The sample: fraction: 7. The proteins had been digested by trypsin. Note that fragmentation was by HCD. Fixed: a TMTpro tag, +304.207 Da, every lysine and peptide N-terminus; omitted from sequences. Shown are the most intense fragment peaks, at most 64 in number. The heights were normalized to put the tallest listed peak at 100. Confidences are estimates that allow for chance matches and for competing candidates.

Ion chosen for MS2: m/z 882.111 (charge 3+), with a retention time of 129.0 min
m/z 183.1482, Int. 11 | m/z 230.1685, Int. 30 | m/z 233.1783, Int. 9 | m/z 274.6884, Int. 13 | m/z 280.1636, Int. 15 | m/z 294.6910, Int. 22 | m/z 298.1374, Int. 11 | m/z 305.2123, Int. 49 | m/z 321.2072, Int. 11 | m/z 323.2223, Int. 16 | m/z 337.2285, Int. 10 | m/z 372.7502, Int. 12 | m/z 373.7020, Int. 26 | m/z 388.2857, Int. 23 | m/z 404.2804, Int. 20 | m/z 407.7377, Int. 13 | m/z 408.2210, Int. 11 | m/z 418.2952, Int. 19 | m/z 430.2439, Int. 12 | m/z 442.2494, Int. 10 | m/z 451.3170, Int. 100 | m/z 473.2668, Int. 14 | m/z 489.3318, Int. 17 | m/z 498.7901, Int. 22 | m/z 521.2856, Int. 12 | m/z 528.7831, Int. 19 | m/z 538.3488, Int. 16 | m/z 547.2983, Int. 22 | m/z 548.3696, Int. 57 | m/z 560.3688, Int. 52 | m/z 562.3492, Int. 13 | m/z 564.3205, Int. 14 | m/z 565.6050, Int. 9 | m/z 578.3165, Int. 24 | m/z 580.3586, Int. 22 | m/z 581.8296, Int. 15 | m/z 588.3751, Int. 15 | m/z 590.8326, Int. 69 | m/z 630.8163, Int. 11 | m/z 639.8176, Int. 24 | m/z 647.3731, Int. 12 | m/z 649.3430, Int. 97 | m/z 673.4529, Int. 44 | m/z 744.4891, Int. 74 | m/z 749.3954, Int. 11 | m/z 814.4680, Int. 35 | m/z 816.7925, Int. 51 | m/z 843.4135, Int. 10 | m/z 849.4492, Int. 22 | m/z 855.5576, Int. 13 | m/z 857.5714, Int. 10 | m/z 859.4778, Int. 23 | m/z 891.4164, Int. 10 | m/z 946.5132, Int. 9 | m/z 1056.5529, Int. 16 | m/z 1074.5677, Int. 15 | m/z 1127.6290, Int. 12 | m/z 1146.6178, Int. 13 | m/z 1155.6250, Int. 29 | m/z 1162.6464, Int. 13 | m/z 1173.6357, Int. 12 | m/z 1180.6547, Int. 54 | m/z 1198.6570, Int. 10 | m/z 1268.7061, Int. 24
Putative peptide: SEQPLS[Phospho]QVLPSLS[Phospho]PEHK (toss-up)
Fragment matches:
294.6910: y(2)^2
305.2123: cleaved tag
407.7377: y(4)^2
442.2494: y(5)-98^2
451.3170: y(1)
498.7901: y(6)-98^2
521.2856: b(2)
588.3751: y(2)
590.8326: y(8)-98^2
630.8163: y(8)-18^2
639.8176: y(8)^2
647.3731: y(9)-98^2
649.3430: b(3)
814.4680: y(4)
849.4492: precursor-98^3
859.4778: b(5)
1056.5529: b(7)-98
1155.6250: b(8)-98
1180.6547: y(8)-98
1268.7061: b(9)-98